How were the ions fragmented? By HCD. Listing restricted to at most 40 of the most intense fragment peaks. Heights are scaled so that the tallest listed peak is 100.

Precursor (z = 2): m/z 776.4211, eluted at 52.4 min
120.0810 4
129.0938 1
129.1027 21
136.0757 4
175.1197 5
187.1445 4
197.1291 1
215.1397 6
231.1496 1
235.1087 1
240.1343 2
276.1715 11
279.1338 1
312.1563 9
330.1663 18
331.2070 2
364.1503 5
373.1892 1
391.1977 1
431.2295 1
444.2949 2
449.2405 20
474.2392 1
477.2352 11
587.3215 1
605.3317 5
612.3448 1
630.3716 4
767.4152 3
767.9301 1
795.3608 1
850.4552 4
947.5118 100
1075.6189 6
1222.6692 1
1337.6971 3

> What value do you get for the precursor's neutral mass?
The expression (m/z − 1.00728) × 2 evaluates to 1550.828 Da.

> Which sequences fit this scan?
LTDFKPGYWIGVR (high)

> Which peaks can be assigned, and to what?
947.5118	y8
449.2405	a4
330.1663	b3
276.1715	int(FK)
477.2352	b4
312.1563	b3-H2O
1075.6189	y9
215.1397	b2
364.1503	int(TDF)
605.3317	b5
175.1197	y1
136.0757	Y immonium
850.4552	y7
630.3716	y5
187.1445	a2
120.0810	F immonium
1337.6971	y11
767.4152	p-H2O++
331.2070	y3
444.2949	y4
1222.6692	y10
391.1977	int(DFK)
197.1291	b2-H2O
587.3215	b5-H2O